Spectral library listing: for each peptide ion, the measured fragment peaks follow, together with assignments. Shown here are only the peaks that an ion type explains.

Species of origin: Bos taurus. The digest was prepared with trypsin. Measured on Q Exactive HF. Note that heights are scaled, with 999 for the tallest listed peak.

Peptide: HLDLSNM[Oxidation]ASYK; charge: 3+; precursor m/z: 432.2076
110.071 862 imm H
129.102 999 y1-H2O
130.086 397 y1-NH3
136.076 384 imm Y
147.113 648 y1
223.155 175 a2
240.133 87 b4 2+
251.151 299 b2
310.177 119 y2
348.167 133 b3-H2O
366.176 461 b3
397.210 256 y3
410.873 161 precursor-CH4SO 3+
468.246 252 y4
479.260 285 b4
729.319 105 y6
Confidence: 0.99

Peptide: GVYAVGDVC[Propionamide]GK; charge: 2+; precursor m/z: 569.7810
84.081 99 imm K-NH3
88.040 33 imm D
129.102 410 a2
130.086 44 y1-NH3
136.076 999 imm Y
147.112 123 y1
157.097 111 b2
187.107 30 y2-NH3
204.134 147 y2
207.113 149 YA-CO internal
228.134 50 AVG internal
235.107 233 YA internal
320.161 323 b3
334.175 31 VYA internal
363.202 41 a4
374.684 50 y7 2+
378.180 258 y3
391.195 237 b4
477.251 160 y4
592.271 79 y5
649.297 501 y6
748.365 359 y7
819.402 202 y8
982.459 73 y9
Confidence: 0.99

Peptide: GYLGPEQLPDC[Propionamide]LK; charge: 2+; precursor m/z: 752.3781
127.087 50 GP-CO internal
129.103 55 y1-H2O
130.086 55 y1-NH3
136.076 123 imm Y
147.113 81 y1
155.082 79 GP internal
171.113 26 LG internal
193.097 326 a2
199.109 52 PE-CO internal
221.092 397 b2
227.103 123 PE internal
258.111 21 EQ internal
260.198 35 y2
284.124 106 GPE internal
316.167 25 b3-H2O
334.176 103 b3
355.160 143 PEQ internal
363.202 38 a4
387.133 56 PDC[Propionamide] internal
391.199 68 b4
397.207 34 LGPE internal
412.181 60 GPEQ internal
434.243 136 y3
468.242 53 PEQL internal
500.214 55 LPDC[Propionamide] internal
548.280 25 y9-H2O 2+
548.773 33 y9-NH3 2+
549.268 43 y4
557.283 296 y9 2+
577.280 23 y10-NH3 2+
585.794 91 y10 2+
628.307 25 y5-H2O
642.336 61 y11 2+
646.322 999 y5
741.396 21 y6-H2O
759.406 285 y6
869.456 44 y7-H2O
870.435 97 y7-NH3
887.463 131 y7
998.502 33 y8-H2O
1016.506 89 y8
1113.560 284 y9
1170.581 416 y10
1283.662 37 y11
Confidence: 0.99